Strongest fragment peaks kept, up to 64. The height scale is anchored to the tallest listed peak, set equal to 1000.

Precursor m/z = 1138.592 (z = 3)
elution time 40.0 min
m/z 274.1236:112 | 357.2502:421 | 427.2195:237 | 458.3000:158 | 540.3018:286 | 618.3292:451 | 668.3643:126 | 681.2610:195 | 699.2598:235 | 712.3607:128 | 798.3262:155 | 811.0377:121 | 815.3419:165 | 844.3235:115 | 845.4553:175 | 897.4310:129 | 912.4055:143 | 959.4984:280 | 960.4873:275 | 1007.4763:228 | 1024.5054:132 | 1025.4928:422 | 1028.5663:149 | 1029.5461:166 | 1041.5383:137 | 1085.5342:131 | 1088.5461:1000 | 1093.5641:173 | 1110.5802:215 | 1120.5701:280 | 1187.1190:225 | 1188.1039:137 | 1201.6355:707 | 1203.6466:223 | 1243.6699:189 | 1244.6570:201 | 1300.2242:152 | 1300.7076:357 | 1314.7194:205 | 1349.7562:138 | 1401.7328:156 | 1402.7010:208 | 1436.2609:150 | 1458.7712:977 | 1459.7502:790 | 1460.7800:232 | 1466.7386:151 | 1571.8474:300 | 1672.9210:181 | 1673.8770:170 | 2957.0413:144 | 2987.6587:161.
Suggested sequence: VSENNGDVILSIDKEQTIGSLIENNIC(+57.02)TPIK
Assignment confidence: confident, 99%
Modified residues: carbamidomethylation on C27
Elemental formula: C145H245N39O53S
Measured neutral mass: 3412.754 Da
Labelled peaks:
  274.12 internal IC(+57.02)
  357.25 y3
  458.30 y4
  618.33 y5
  699.26 b7-NH3
  798.33 b8-NH3
  815.34 b8
  845.46 y7
  959.50 y8
  1024.51 b10-NH3
  1029.55 y18²⁺
  1041.54 b10
  1088.55 y9
  1187.12 y21²⁺
  1201.64 y10
  1243.67 y22²⁺
  1300.22 y23²⁺
  1314.72 y11
  1349.76 y24²⁺
  1401.73 y12
  1458.77 y13
  1466.74 b14-H2O
  1571.85 y14
  1672.92 y15

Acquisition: The sample: organism: Plasmodium falciparum; strain: NF54; extract: streptavidin pull-down of biotinylated proteins; method: nanoLC-MS/MS Orbitrap Exploris 480 DDA positive mode. Protein cleavage by trypsin. The technique used to fragment the peptides was HCD.